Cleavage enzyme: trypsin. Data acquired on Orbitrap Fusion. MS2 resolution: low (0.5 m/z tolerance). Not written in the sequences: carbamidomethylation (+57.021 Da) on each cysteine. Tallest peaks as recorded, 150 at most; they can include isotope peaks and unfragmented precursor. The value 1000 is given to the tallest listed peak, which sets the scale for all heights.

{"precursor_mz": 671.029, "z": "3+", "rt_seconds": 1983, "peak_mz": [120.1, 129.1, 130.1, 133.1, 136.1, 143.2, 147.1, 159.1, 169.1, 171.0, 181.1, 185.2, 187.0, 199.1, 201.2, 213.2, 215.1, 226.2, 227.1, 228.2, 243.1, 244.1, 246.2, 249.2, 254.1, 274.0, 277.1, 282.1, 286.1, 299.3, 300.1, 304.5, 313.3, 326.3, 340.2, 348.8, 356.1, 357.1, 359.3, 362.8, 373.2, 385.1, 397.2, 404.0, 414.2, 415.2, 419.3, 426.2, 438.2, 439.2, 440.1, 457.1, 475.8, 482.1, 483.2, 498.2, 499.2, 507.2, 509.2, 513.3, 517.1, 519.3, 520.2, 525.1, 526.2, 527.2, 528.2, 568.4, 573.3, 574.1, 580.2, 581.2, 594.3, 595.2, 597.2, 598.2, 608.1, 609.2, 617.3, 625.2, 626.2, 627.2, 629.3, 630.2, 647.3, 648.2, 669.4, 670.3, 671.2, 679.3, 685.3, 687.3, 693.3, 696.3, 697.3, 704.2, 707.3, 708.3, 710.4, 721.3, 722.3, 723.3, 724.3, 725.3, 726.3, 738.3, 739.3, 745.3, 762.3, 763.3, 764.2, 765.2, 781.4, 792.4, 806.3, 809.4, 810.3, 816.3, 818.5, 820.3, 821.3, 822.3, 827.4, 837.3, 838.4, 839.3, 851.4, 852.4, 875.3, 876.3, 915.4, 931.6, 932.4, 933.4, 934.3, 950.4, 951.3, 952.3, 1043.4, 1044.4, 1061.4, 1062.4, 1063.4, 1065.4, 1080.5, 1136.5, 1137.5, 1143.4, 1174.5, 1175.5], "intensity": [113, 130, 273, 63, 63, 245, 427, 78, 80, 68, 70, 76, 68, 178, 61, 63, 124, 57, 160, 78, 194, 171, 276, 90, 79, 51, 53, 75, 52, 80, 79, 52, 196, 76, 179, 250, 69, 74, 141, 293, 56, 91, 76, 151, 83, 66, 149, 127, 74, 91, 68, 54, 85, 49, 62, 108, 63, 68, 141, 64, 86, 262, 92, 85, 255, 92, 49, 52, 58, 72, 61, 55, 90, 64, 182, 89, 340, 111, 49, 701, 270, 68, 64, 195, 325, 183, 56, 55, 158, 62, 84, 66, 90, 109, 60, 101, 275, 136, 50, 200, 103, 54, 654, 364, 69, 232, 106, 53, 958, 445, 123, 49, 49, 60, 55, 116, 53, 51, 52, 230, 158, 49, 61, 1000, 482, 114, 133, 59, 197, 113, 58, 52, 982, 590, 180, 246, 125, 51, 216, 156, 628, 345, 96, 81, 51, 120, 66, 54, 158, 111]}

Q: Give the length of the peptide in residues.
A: 18 amino acid residues.

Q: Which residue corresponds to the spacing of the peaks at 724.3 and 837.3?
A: The distance between the peaks is 113.0, which fits the residue mass of leucine or isoleucine (L/I), 113.1.

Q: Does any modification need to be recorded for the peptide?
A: No, none to report.

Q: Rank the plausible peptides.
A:
* VPAGNWVLIEGIDQCIVK | 98%

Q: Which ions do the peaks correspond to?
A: 147.1 [y(1)+], 159.1 [imm W], 169.1 [a(2)+], 246.2 [y(2)+], 359.3 [y(3)+], 439.2 [b(5)+], 475.8 [b(9)++], 519.3 [y(4)+], 520.2 [y(4)+ isotope], 597.2 [a(6)+], 608.1 [b(6)-NH3+], 609.2 [b(6)-NH3+ isotope], 625.2 [b(6)+ or b(12)++], 630.2 [y(5)-NH3+], 647.3 [y(5)+], 696.3 [a(7)+], 707.3 [b(7)-NH3+], 708.3 [b(7)-NH3+ isotope], 724.3 [b(7)+], 725.3 [b(7)+ isotope], 745.3 [y(6)-NH3+], 762.3 [y(6)+], 763.3 [y(6)+ isotope], 809.4 [a(8)+], 820.3 [b(8)-NH3+], 837.3 [b(8)+], 838.4 [b(8)+ isotope], 875.3 [y(7)+], 876.3 [y(7)+ isotope], 915.4 [y(8)-NH3+], 932.4 [y(8)+], 933.4 [y(8)+ isotope], 950.4 [b(9)+], 951.3 [b(9)+ isotope], 1061.4 [y(9)+], 1062.4 [y(9)+ isotope], 1136.5 [b(11)+], 1137.5 [b(11)+ isotope], 1174.5 [y(10)+], 1175.5 [y(10)+ isotope]

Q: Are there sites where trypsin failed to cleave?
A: It has none.